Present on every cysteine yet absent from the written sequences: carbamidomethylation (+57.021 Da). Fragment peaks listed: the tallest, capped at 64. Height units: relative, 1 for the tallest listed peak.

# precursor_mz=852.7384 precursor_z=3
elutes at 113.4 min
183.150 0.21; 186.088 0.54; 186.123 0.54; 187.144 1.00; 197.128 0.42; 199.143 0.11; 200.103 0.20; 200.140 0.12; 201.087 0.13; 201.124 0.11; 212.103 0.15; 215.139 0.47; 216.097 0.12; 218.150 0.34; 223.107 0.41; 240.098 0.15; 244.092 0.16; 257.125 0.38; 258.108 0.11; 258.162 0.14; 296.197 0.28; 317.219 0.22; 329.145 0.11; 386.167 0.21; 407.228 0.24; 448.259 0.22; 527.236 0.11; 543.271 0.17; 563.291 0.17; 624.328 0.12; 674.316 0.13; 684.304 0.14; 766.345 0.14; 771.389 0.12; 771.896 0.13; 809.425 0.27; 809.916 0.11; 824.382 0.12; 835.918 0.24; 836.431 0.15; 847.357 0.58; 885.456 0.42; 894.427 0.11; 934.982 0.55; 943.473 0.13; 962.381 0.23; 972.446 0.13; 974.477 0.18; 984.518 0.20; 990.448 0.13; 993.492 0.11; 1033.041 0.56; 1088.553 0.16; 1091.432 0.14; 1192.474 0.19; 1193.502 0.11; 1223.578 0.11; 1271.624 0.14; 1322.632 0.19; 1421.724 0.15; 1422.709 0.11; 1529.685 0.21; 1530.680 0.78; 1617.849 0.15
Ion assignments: 186.088 = b2+, 240.098 = b3-NH3+, 257.125 = b3+, 386.167 = b4+, 684.304 = y5+, 824.382 = b8-NH3+, 847.357 = y6+, 962.381 = y7+, 1091.432 = y8+, 1192.474 = y9+, 1530.680 = y12+
Best hit: NAAEWVVAGKPLQTEN[+0.9840]YACMFR, 0.90
PTMs: deamidation on N16 | Elemental formula: C113H170N30O34S2 | Explained intensity: 23% | Cleavages seen: 9 of 21 | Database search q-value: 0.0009 | Source protein: Glutamate and aspartate transporter subunit periplasmic-binding component of ABC superfamily (gltI, Q1LQI9) | Organism: Cupriavidus metallidurans | Observed mass: 2555.193 Da

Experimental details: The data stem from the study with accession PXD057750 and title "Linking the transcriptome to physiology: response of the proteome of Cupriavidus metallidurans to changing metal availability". Sample: Cupriavidus metallidurans CH34. Experimental condition: medium: Tris-buffered mineral salt medium with sodium gluconate. Enzyme used for proteolysis: trypsin. Fragmentation was carried out by HCD, with Orbitrap Exploris 480 as the instrument.